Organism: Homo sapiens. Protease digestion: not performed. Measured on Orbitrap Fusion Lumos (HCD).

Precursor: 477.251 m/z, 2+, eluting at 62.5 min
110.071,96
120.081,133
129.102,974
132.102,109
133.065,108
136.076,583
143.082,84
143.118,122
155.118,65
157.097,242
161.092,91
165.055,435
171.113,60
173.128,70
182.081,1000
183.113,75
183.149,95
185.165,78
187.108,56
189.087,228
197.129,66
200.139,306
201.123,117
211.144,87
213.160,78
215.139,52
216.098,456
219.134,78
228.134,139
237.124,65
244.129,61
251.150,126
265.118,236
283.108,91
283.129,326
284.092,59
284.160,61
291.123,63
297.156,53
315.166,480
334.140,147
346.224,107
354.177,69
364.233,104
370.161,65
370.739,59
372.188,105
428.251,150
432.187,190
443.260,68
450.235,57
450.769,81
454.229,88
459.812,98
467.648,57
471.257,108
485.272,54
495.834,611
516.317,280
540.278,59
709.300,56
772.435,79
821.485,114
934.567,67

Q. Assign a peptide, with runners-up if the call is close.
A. GVSQVLSTY
Estimated confidence: 99%
Competing matches: none

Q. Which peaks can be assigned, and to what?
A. 182.081 = y1; 129.102 = a2; 136.076 = imm. Y; 315.166 = VSQ internal; 283.129 = y2; 157.097 = b2; 265.118 = y2-18; 428.251 = SQVL internal; 471.257 = b5; 372.188 = b4; 454.229 = b5-17; 354.177 = b4-18; 443.260 = a5; 370.161 = y3; 244.129 = b3; 297.156 = VSQ-18 internal

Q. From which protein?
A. Dolichyl-diphosphooligosaccharide--protein glycosyltransferase subunit STT3A (STT3A, P46977), residues 421 to 429.